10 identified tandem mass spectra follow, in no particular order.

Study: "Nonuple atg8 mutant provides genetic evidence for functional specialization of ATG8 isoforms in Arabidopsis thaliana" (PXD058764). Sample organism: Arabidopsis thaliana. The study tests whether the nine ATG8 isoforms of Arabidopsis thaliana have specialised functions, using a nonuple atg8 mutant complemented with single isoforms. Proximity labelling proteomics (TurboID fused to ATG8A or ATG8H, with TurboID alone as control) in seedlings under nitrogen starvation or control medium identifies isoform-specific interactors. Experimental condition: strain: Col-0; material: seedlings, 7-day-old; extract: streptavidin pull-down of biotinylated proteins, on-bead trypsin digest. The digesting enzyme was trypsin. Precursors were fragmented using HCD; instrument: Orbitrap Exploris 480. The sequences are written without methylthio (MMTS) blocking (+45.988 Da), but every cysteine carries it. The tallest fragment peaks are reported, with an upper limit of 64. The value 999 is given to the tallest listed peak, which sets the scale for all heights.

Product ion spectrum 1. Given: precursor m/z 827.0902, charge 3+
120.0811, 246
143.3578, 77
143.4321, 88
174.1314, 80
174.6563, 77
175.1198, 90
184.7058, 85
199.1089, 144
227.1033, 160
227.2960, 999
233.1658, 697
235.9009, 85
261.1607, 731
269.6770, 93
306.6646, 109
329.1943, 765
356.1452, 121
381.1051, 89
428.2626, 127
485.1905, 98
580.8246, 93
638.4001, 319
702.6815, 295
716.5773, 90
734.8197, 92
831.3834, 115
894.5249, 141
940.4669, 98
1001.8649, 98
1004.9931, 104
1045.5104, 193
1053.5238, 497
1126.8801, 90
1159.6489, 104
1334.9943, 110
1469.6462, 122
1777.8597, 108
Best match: LFLPEEEFSLDHQAANPLVPGR
Match confidence: good, 90%
Molecular formula: C113H171N29O34
Share of listed intensity explained: 61%
Backbone bonds with an ion: 9 of 21
Stretches of unproven order: L1-F2, E6-Q13, A14-N16, P17-L18, P20-G21
Explained peaks:
120.0811, 246 "immonium F"
143.3578, 77 "n/a"
143.4321, 88 "n/a"
174.1314, 80 "n/a"
174.6563, 77 "n/a"
175.1198, 90 "y1"
184.7058, 85 "n/a"
199.1089, 144 "internal PE-CO"
227.1033, 160 "internal PE"
227.2960, 999 "n/a"
233.1658, 697 "a2"
235.9009, 85 "n/a"
261.1607, 731 "b2"
269.6770, 93 "n/a"
306.6646, 109 "n/a"
329.1943, 765 "y3"
356.1452, 121 "internal PEE"
381.1051, 89 "n/a"
428.2626, 127 "y4"
485.1905, 98 "internal PEEE"
580.8246, 93 "n/a"
638.4001, 319 "y6"
702.6815, 295 "y19+++"
716.5773, 90 "n/a"
734.8197, 92 "n/a"
831.3834, 115 "n/a"
894.5249, 141 "y9"
940.4669, 98 "y17++"
1001.8649, 98 "n/a"
1004.9931, 104 "y18++"
1045.5104, 193 "n/a"
1053.5238, 497 "y19++"
1126.8801, 90 "n/a"
1159.6489, 104 "n/a"
1334.9943, 110 "n/a"
1469.6462, 122 "n/a"
1777.8597, 108 "n/a"

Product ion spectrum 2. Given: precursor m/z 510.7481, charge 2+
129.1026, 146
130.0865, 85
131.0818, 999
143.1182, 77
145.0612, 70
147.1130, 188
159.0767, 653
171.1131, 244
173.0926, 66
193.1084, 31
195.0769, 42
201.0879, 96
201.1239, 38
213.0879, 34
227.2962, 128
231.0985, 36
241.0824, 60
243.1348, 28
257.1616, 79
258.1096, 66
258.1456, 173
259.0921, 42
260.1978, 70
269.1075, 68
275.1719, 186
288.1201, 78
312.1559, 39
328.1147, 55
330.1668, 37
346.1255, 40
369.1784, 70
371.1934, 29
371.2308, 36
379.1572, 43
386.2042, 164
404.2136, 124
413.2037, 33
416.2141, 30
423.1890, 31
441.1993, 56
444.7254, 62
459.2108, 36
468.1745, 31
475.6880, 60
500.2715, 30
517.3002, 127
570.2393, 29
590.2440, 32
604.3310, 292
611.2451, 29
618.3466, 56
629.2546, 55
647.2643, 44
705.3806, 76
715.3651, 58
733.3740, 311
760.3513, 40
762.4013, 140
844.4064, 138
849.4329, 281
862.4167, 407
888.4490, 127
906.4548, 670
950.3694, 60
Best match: SAEESLEQK
Match confidence: firm, 99%
Molecular formula: C41H69N11O19
Share of listed intensity explained: 63%
Backbone bonds with an ion: 7 of 8
Stretches of unproven order: S1-A2
Explained peaks:
129.1026, 146 "y1-H2O"
130.0865, 85 "y1-NH3"
131.0818, 999 "a2"
143.1182, 77 "n/a"
145.0612, 70 "n/a"
147.1130, 188 "y1"
159.0767, 653 "b2"
171.1131, 244 "n/a"
173.0926, 66 "internal AE-CO"
193.1084, 31 "n/a"
195.0769, 42 "n/a"
201.0879, 96 "internal AE"
201.1239, 38 "internal SL"
213.0879, 34 "n/a"
227.2962, 128 "n/a"
231.0985, 36 "internal EE-CO"
241.0824, 60 "internal EE-H2O"
243.1348, 28 "internal LE"
257.1616, 79 "y2-H2O"
258.1096, 66 "internal EQ"
258.1456, 173 "y2-NH3"
259.0921, 42 "internal EE"
260.1978, 70 "n/a"
269.1075, 68 "n/a"
275.1719, 186 "y2"
288.1201, 78 "b3"
312.1559, 39 "internal ESL-H2O"
328.1147, 55 "internal EES-H2O"
330.1668, 37 "internal ESL"
346.1255, 40 "internal EES"
369.1784, 70 "n/a"
371.1934, 29 "internal LEQ"
371.2308, 36 "n/a"
379.1572, 43 "n/a"
386.2042, 164 "y3-H2O"
404.2136, 124 "y3"
413.2037, 33 "n/a"
416.2141, 30 "n/a"
423.1890, 31 "n/a"
441.1993, 56 "n/a"
444.7254, 62 "n/a"
459.2108, 36 "internal EESL"
468.1745, 31 "n/a"
475.6880, 60 "n/a"
500.2715, 30 "y4-NH3"
517.3002, 127 "y4"
570.2393, 29 "n/a"
590.2440, 32 "n/a"
604.3310, 292 "y5"
611.2451, 29 "n/a"
618.3466, 56 "n/a"
629.2546, 55 "n/a"
647.2643, 44 "n/a"
705.3806, 76 "n/a"
715.3651, 58 "y6-H2O"
733.3740, 311 "y6"
760.3513, 40 "n/a"
762.4013, 140 "n/a"
844.4064, 138 "y7-H2O"
849.4329, 281 "n/a"
862.4167, 407 "y7"
888.4490, 127 "n/a"
906.4548, 670 "n/a"
950.3694, 60 "n/a"

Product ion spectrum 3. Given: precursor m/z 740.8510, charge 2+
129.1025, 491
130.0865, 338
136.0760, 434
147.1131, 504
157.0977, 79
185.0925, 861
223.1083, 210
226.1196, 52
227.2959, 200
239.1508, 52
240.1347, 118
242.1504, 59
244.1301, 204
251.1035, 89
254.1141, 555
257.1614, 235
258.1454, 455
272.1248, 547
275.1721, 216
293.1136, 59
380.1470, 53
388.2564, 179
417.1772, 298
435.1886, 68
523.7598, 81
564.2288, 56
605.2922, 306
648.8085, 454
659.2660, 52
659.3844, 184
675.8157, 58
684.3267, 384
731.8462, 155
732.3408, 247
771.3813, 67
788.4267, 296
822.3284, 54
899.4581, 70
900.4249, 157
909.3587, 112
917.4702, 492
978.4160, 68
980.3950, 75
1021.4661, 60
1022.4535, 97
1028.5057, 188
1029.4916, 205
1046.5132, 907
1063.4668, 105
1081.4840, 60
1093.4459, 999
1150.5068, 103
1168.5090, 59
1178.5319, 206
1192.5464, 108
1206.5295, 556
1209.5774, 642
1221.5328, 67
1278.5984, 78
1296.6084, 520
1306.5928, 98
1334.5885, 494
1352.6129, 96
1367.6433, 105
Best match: (ac)-AASYEEERDIQK
Match confidence: firm, 99%
Molecular formula: C62H97N17O25
Share of listed intensity explained: 90%
Backbone bonds with an ion: 11 of 11
Stretches of unproven order: none
Explained peaks:
129.1025, 491 "y1-H2O"
130.0865, 338 "y1-NH3"
136.0760, 434 "immonium Y"
147.1131, 504 "y1"
157.0977, 79 "a2"
185.0925, 861 "b2"
223.1083, 210 "internal SY-CO"
226.1196, 52 "n/a"
227.2959, 200 "n/a"
239.1508, 52 "n/a"
240.1347, 118 "n/a"
242.1504, 59 "internal IQ"
244.1301, 204 "a3"
251.1035, 89 "internal SY"
254.1141, 555 "b3-H2O"
257.1614, 235 "y2-H2O"
258.1454, 455 "y2-NH3"
272.1248, 547 "b3"
275.1721, 216 "y2"
293.1136, 59 "internal YE"
380.1470, 53 "internal SYE"
388.2564, 179 "y3"
417.1772, 298 "b4-H2O"
435.1886, 68 "b4"
523.7598, 81 "y8++"
564.2288, 56 "b5"
605.2922, 306 "y9++"
648.8085, 454 "y10++"
659.2660, 52 "n/a"
659.3844, 184 "y5"
675.8157, 58 "y11-NH3++"
684.3267, 384 "y11++"
731.8462, 155 "precursor-H2O++"
732.3408, 247 "precursor-NH3++"
771.3813, 67 "n/a"
788.4267, 296 "y6"
822.3284, 54 "n/a"
899.4581, 70 "y7-H2O"
900.4249, 157 "n/a"
909.3587, 112 "n/a"
917.4702, 492 "y7"
978.4160, 68 "b8"
980.3950, 75 "n/a"
1021.4661, 60 "n/a"
1022.4535, 97 "n/a"
1028.5057, 188 "y8-H2O"
1029.4916, 205 "y8-NH3"
1046.5132, 907 "y8"
1063.4668, 105 "n/a"
1081.4840, 60 "n/a"
1093.4459, 999 "b9"
1150.5068, 103 "n/a"
1168.5090, 59 "n/a"
1178.5319, 206 "a10"
1192.5464, 108 "y9-NH3"
1206.5295, 556 "b10"
1209.5774, 642 "y9"
1221.5328, 67 "n/a"
1278.5984, 78 "y10-H2O"
1296.6084, 520 "y10"
1306.5928, 98 "a11"
1334.5885, 494 "b11"
1352.6129, 96 "n/a"
1367.6433, 105 "y11"

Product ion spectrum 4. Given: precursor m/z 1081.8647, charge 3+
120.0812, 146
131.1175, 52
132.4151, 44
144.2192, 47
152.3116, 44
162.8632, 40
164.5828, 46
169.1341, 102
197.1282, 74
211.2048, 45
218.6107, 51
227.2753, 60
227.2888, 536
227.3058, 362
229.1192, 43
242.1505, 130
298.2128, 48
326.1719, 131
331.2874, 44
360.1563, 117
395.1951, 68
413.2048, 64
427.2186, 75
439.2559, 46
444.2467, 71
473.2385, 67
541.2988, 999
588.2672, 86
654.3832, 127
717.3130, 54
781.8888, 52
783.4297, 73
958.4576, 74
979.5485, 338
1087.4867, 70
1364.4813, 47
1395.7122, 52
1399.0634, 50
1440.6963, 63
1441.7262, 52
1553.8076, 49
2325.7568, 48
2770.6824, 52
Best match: IQPFDIDELQESFQLNDMTPVELPPAEK
Match confidence: good, 90%
Molecular formula: C145H223N33O49S
Share of listed intensity explained: 60%
Backbone bonds with an ion: 8 of 27
Stretches of unproven order: I1-Q2, P3-E8, L9-L15, N16-T19, P20-V21, P25-K28
Explained peaks:
120.0812, 146 "immonium F"
131.1175, 52 "n/a"
132.4151, 44 "n/a"
144.2192, 47 "n/a"
152.3116, 44 "n/a"
162.8632, 40 "n/a"
164.5828, 46 "n/a"
169.1341, 102 "internal PV-CO"
197.1282, 74 "internal PV"
211.2048, 45 "n/a"
218.6107, 51 "n/a"
227.2753, 60 "n/a"
227.2888, 536 "n/a"
227.3058, 362 "n/a"
229.1192, 43 "internal DI"
242.1505, 130 "b2"
298.2128, 48 "n/a"
326.1719, 131 "internal PVE"
331.2874, 44 "n/a"
360.1563, 117 "internal PFD"
395.1951, 68 "internal PPAE"
413.2048, 64 "n/a"
427.2186, 75 "y4-NH3"
439.2559, 46 "internal PVEL"
444.2467, 71 "y4"
473.2385, 67 "internal PFDI"
541.2988, 999 "y5"
588.2672, 86 "internal PFDID"
654.3832, 127 "y6"
717.3130, 54 "internal PFDIDE"
781.8888, 52 "n/a"
783.4297, 73 "y7"
958.4576, 74 "b8"
979.5485, 338 "y9"
1087.4867, 70 "n/a"
1364.4813, 47 "n/a"
1395.7122, 52 "n/a"
1399.0634, 50 "n/a"
1440.6963, 63 "y13"
1441.7262, 52 "n/a"
1553.8076, 49 "n/a"
2325.7568, 48 "n/a"
2770.6824, 52 "n/a"

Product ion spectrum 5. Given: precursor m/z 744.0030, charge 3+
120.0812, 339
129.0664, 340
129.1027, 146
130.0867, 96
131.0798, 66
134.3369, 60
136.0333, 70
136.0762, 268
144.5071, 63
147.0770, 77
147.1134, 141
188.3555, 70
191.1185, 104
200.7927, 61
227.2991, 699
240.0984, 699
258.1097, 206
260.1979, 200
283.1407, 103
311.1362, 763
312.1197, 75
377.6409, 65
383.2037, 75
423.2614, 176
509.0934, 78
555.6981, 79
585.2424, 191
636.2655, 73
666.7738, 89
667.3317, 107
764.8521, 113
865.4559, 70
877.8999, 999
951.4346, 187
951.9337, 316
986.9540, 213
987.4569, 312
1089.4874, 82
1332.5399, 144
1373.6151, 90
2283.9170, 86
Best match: EQAFPERPGEPECQYYLK
Match confidence: good, 90%
Molecular formula: C99H144N24O31S2
Share of listed intensity explained: 66%
Backbone bonds with an ion: 8 of 17
Stretches of unproven order: E1-Q2, P5-E6, R7-E10, P11-Y15
Explained peaks:
120.0812, 339 "immonium F"
129.0664, 340 "n/a"
129.1027, 146 "y1-H2O"
130.0867, 96 "y1-NH3"
131.0798, 66 "n/a"
134.3369, 60 "n/a"
136.0333, 70 "n/a"
136.0762, 268 "immonium Y"
144.5071, 63 "n/a"
147.0770, 77 "n/a"
147.1134, 141 "y1"
188.3555, 70 "n/a"
191.1185, 104 "n/a"
200.7927, 61 "n/a"
227.2991, 699 "n/a"
240.0984, 699 "b2-H2O"
258.1097, 206 "b2"
260.1979, 200 "y2"
283.1407, 103 "n/a"
311.1362, 763 "b3-H2O"
312.1197, 75 "b3-NH3"
377.6409, 65 "n/a"
383.2037, 75 "internal PER"
423.2614, 176 "y3"
509.0934, 78 "n/a"
555.6981, 79 "n/a"
585.2424, 191 "n/a"
636.2655, 73 "n/a"
666.7738, 89 "n/a"
667.3317, 107 "n/a"
764.8521, 113 "y12++"
865.4559, 70 "n/a"
877.8999, 999 "y14++"
951.4346, 187 "y15++"
951.9337, 316 "y15++ iso1"
986.9540, 213 "y16++"
987.4569, 312 "y16++ iso1"
1089.4874, 82 "y8"
1332.5399, 144 "n/a"
1373.6151, 90 "n/a"
2283.9170, 86 "n/a"

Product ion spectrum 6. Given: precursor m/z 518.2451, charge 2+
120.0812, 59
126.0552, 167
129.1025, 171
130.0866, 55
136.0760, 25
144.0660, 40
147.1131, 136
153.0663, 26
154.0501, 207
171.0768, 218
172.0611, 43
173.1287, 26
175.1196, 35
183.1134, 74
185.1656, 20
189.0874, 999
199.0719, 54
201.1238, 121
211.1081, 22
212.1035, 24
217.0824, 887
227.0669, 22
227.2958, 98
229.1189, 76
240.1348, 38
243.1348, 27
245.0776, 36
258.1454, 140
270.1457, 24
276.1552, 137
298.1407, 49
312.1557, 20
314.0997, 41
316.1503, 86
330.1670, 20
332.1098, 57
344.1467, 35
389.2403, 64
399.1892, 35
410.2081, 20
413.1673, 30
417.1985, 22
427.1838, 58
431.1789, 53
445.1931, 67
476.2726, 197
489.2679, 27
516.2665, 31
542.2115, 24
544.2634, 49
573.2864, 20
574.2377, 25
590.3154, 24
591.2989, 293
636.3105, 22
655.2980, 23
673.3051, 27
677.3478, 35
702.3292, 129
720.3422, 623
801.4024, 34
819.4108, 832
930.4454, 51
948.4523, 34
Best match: SEVEDSLEK
Match confidence: firm, 99%
Molecular formula: C42H70N10O20
Share of listed intensity explained: 81%
Backbone bonds with an ion: 8 of 8
Stretches of unproven order: none
Explained peaks:
120.0812, 59 "n/a"
126.0552, 167 "n/a"
129.1025, 171 "y1-H2O"
130.0866, 55 "y1-NH3"
136.0760, 25 "n/a"
144.0660, 40 "n/a"
147.1131, 136 "y1"
153.0663, 26 "n/a"
154.0501, 207 "n/a"
171.0768, 218 "n/a"
172.0611, 43 "n/a"
173.1287, 26 "internal SL-CO"
175.1196, 35 "n/a"
183.1134, 74 "internal SL-H2O"
185.1656, 20 "n/a"
189.0874, 999 "a2"
199.0719, 54 "b2-H2O"
201.1238, 121 "internal SL"
211.1081, 22 "internal EV-H2O"
212.1035, 24 "n/a"
217.0824, 887 "b2"
227.0669, 22 "internal ED-H2O"
227.2958, 98 "n/a"
229.1189, 76 "internal EV"
240.1348, 38 "n/a"
243.1348, 27 "internal LE"
245.0776, 36 "internal ED"
258.1454, 140 "y2-H2O"
270.1457, 24 "n/a"
276.1552, 137 "y2"
298.1407, 49 "b3-H2O"
312.1557, 20 "internal SLE-H2O"
314.0997, 41 "internal EDS-H2O"
316.1503, 86 "b3"
330.1670, 20 "internal SLE"
332.1098, 57 "internal EDS"
344.1467, 35 "internal VED"
389.2403, 64 "y3"
399.1892, 35 "n/a"
410.2081, 20 "y7++"
413.1673, 30 "n/a"
417.1985, 22 "a4"
427.1838, 58 "b4-H2O"
431.1789, 53 "internal VEDS"
445.1931, 67 "b4"
476.2726, 197 "y4"
489.2679, 27 "n/a"
516.2665, 31 "n/a"
542.2115, 24 "b5-H2O"
544.2634, 49 "n/a"
573.2864, 20 "y5-H2O"
574.2377, 25 "n/a"
590.3154, 24 "n/a"
591.2989, 293 "y5"
636.3105, 22 "n/a"
655.2980, 23 "n/a"
673.3051, 27 "n/a"
677.3478, 35 "n/a"
702.3292, 129 "y6-H2O"
720.3422, 623 "y6"
801.4024, 34 "y7-H2O"
819.4108, 832 "y7"
930.4454, 51 "y8-H2O"
948.4523, 34 "y8"

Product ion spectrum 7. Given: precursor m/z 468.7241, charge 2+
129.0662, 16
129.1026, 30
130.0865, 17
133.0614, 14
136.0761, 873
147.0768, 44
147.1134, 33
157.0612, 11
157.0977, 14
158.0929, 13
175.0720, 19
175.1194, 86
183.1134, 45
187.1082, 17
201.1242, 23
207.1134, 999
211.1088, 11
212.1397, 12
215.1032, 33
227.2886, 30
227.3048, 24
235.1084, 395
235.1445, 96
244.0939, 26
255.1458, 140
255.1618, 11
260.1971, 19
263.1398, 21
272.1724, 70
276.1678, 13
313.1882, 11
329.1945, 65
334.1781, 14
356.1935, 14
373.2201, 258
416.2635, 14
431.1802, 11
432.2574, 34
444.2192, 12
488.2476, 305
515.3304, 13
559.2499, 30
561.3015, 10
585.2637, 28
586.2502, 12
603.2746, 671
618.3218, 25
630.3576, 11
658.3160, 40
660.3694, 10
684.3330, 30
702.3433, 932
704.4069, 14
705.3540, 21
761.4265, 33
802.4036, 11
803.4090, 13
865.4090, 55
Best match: AYVDDTPR
Match confidence: firm, 99%
Molecular formula: C40H61N11O15
Share of listed intensity explained: 87%
Backbone bonds with an ion: 7 of 7
Stretches of unproven order: none
Explained peaks:
129.0662, 16 "n/a"
129.1026, 30 "n/a"
130.0865, 17 "n/a"
133.0614, 14 "n/a"
136.0761, 873 "immonium Y"
147.0768, 44 "n/a"
147.1134, 33 "n/a"
157.0612, 11 "n/a"
157.0977, 14 "n/a"
158.0929, 13 "y1-NH3"
175.0720, 19 "n/a"
175.1194, 86 "y1"
183.1134, 45 "n/a"
187.1082, 17 "internal VD-CO"
201.1242, 23 "n/a"
207.1134, 999 "a2"
211.1088, 11 "n/a"
212.1397, 12 "n/a"
215.1032, 33 "internal VD"
227.2886, 30 "n/a"
227.3048, 24 "n/a"
235.1084, 395 "b2"
235.1445, 96 "internal YV-CO"
244.0939, 26 "n/a"
255.1458, 140 "y2-NH3"
255.1618, 11 "n/a"
260.1971, 19 "n/a"
263.1398, 21 "internal YV"
272.1724, 70 "y2"
276.1678, 13 "n/a"
313.1882, 11 "n/a"
329.1945, 65 "n/a"
334.1781, 14 "b3"
356.1935, 14 "y3-NH3"
373.2201, 258 "y3"
416.2635, 14 "n/a"
431.1802, 11 "internal VDDT"
432.2574, 34 "n/a"
444.2192, 12 "n/a"
488.2476, 305 "y4"
515.3304, 13 "n/a"
559.2499, 30 "n/a"
561.3015, 10 "n/a"
585.2637, 28 "y5-H2O"
586.2502, 12 "y5-NH3"
603.2746, 671 "y5"
618.3218, 25 "n/a"
630.3576, 11 "n/a"
658.3160, 40 "n/a"
660.3694, 10 "n/a"
684.3330, 30 "y6-H2O"
702.3433, 932 "y6"
704.4069, 14 "n/a"
705.3540, 21 "n/a"
761.4265, 33 "n/a"
802.4036, 11 "n/a"
803.4090, 13 "n/a"
865.4090, 55 "y7"

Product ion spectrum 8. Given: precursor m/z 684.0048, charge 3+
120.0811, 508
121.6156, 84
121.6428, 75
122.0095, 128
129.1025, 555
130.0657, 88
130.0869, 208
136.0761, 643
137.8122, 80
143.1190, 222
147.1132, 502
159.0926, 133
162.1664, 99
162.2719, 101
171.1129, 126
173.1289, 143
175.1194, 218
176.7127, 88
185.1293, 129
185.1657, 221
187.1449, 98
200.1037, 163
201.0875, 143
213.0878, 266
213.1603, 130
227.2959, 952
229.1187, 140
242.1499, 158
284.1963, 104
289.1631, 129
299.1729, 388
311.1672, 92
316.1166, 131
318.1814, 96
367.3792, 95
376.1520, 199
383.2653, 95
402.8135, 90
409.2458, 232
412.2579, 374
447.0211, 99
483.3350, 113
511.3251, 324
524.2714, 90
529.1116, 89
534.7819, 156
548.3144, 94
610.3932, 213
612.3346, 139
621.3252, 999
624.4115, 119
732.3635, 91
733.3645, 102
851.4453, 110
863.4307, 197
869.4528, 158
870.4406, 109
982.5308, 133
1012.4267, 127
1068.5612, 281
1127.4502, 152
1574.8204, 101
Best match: VAQLVVLAEDCNQPDYVK
Match confidence: firm, 99%
Molecular formula: C89H144N22O29S2
Share of listed intensity explained: 59%
Backbone bonds with an ion: 12 of 17
Stretches of unproven order: V1-A2, L7-E9, N12-Q13, Y16-V17
Explained peaks:
120.0811, 508 "n/a"
121.6156, 84 "n/a"
121.6428, 75 "n/a"
122.0095, 128 "n/a"
129.1025, 555 "y1-H2O"
130.0657, 88 "n/a"
130.0869, 208 "y1-NH3"
136.0761, 643 "immonium Y"
137.8122, 80 "n/a"
143.1190, 222 "a2"
147.1132, 502 "y1"
159.0926, 133 "n/a"
162.1664, 99 "n/a"
162.2719, 101 "n/a"
171.1129, 126 "b2"
173.1289, 143 "n/a"
175.1194, 218 "n/a"
176.7127, 88 "n/a"
185.1293, 129 "internal LA"
185.1657, 221 "internal LV-CO"
187.1449, 98 "n/a"
200.1037, 163 "internal AQ"
201.0875, 143 "internal AE"
213.0878, 266 "internal PD"
213.1603, 130 "internal LV"
227.2959, 952 "n/a"
229.1187, 140 "n/a"
242.1499, 158 "internal QL"
284.1963, 104 "internal VLA"
289.1631, 129 "n/a"
299.1729, 388 "b3"
311.1672, 92 "y5++"
316.1166, 131 "internal AED"
318.1814, 96 "n/a"
367.3792, 95 "n/a"
376.1520, 199 "internal PDY"
383.2653, 95 "internal VVLA"
402.8135, 90 "n/a"
409.2458, 232 "y3"
412.2579, 374 "b4"
447.0211, 99 "n/a"
483.3350, 113 "n/a"
511.3251, 324 "b5"
524.2714, 90 "y4"
529.1116, 89 "n/a"
534.7819, 156 "n/a"
548.3144, 94 "n/a"
610.3932, 213 "b6"
612.3346, 139 "n/a"
621.3252, 999 "y5"
624.4115, 119 "n/a"
732.3635, 91 "y6-NH3"
733.3645, 102 "n/a"
851.4453, 110 "n/a"
863.4307, 197 "y7"
869.4528, 158 "n/a"
870.4406, 109 "n/a"
982.5308, 133 "n/a"
1012.4267, 127 "y8"
1068.5612, 281 "n/a"
1127.4502, 152 "y9"
1574.8204, 101 "n/a"

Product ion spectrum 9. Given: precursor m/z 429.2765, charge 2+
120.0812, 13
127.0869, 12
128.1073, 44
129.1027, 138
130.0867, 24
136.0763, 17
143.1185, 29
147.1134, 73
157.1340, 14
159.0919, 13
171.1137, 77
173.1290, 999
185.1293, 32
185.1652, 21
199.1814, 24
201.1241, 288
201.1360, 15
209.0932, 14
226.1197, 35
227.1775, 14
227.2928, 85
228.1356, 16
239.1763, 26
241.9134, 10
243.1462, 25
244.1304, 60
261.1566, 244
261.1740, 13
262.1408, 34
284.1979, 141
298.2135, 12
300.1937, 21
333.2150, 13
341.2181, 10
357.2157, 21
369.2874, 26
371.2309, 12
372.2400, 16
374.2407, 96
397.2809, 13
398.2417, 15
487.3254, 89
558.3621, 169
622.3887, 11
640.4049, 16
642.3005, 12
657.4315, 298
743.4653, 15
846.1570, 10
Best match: SLIGLINK
Match confidence: good, 85%
Could also be: none of these - speculative, 15%
Molecular formula: C39H72N10O11
Share of listed intensity explained: 79%
Backbone bonds with an ion: 5 of 7
Stretches of unproven order: S1-L2, I3-G4
Explained peaks:
120.0812, 13 "n/a"
127.0869, 12 "n/a"
128.1073, 44 "n/a"
129.1027, 138 "y1-H2O"
130.0867, 24 "y1-NH3"
136.0763, 17 "n/a"
143.1185, 29 "internal IG-CO"
147.1134, 73 "y1"
157.1340, 14 "n/a"
159.0919, 13 "n/a"
171.1137, 77 "internal IG"
173.1290, 999 "a2"
185.1293, 32 "n/a"
185.1652, 21 "n/a"
199.1814, 24 "internal LI-CO"
201.1241, 288 "b2"
201.1360, 15 "n/a"
209.0932, 14 "n/a"
226.1197, 35 "n/a"
227.1775, 14 "internal LI"
227.2928, 85 "n/a"
228.1356, 16 "internal IN"
239.1763, 26 "n/a"
241.9134, 10 "n/a"
243.1462, 25 "y2-H2O"
244.1304, 60 "y2-NH3"
261.1566, 244 "y2"
261.1740, 13 "n/a"
262.1408, 34 "n/a"
284.1979, 141 "internal LIG"
298.2135, 12 "n/a"
300.1937, 21 "n/a"
333.2150, 13 "n/a"
341.2181, 10 "internal LIN"
357.2157, 21 "y3-NH3"
369.2874, 26 "n/a"
371.2309, 12 "b4"
372.2400, 16 "n/a"
374.2407, 96 "y3"
397.2809, 13 "internal LIGL"
398.2417, 15 "internal GLIN"
487.3254, 89 "y4"
558.3621, 169 "n/a"
622.3887, 11 "n/a"
640.4049, 16 "y6-NH3"
642.3005, 12 "n/a"
657.4315, 298 "y6"
743.4653, 15 "n/a"
846.1570, 10 "n/a"

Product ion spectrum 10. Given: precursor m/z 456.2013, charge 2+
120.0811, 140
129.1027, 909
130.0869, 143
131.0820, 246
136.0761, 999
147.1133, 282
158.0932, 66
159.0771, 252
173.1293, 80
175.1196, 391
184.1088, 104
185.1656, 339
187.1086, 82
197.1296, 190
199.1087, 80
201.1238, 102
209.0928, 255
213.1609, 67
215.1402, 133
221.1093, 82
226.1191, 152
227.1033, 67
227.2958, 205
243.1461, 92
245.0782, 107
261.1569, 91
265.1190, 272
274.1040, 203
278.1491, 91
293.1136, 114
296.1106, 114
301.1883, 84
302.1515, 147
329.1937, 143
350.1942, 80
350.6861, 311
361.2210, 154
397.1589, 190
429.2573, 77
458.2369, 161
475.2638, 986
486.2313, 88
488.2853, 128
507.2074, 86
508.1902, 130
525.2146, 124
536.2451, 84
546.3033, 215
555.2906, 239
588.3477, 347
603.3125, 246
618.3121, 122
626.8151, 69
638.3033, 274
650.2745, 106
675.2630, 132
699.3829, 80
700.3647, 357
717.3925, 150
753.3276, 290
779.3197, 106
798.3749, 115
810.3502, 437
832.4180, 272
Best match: TGDIQTCK
Match confidence: firm, 99%
Molecular formula: C35H62N10O14S2
Share of listed intensity explained: 28%
Backbone bonds with an ion: 7 of 7
Stretches of unproven order: none
Explained peaks:
120.0811, 140 "n/a"
129.1027, 909 "y1-H2O"
130.0869, 143 "y1-NH3"
131.0820, 246 "a2"
136.0761, 999 "n/a"
147.1133, 282 "y1"
158.0932, 66 "n/a"
159.0771, 252 "b2"
173.1293, 80 "n/a"
175.1196, 391 "n/a"
184.1088, 104 "n/a"
185.1656, 339 "n/a"
187.1086, 82 "n/a"
197.1296, 190 "n/a"
199.1087, 80 "n/a"
201.1238, 102 "n/a"
209.0928, 255 "n/a"
213.1609, 67 "n/a"
215.1402, 133 "n/a"
221.1093, 82 "n/a"
226.1191, 152 "n/a"
227.1033, 67 "n/a"
227.2958, 205 "n/a"
243.1461, 92 "n/a"
245.0782, 107 "n/a"
261.1569, 91 "n/a"
265.1190, 272 "n/a"
274.1040, 203 "b3"
278.1491, 91 "n/a"
293.1136, 114 "n/a"
296.1106, 114 "y2"
301.1883, 84 "n/a"
302.1515, 147 "n/a"
329.1937, 143 "n/a"
350.1942, 80 "n/a"
350.6861, 311 "n/a"
361.2210, 154 "n/a"
397.1589, 190 "y3"
429.2573, 77 "n/a"
458.2369, 161 "n/a"
475.2638, 986 "n/a"
486.2313, 88 "n/a"
488.2853, 128 "n/a"
507.2074, 86 "y4-H2O"
508.1902, 130 "y4-NH3"
525.2146, 124 "y4"
536.2451, 84 "n/a"
546.3033, 215 "n/a"
555.2906, 239 "n/a"
588.3477, 347 "n/a"
603.3125, 246 "n/a"
618.3121, 122 "n/a"
626.8151, 69 "n/a"
638.3033, 274 "y5"
650.2745, 106 "n/a"
675.2630, 132 "n/a"
699.3829, 80 "n/a"
700.3647, 357 "n/a"
717.3925, 150 "n/a"
753.3276, 290 "y6"
779.3197, 106 "n/a"
798.3749, 115 "n/a"
810.3502, 437 "y7"
832.4180, 272 "n/a"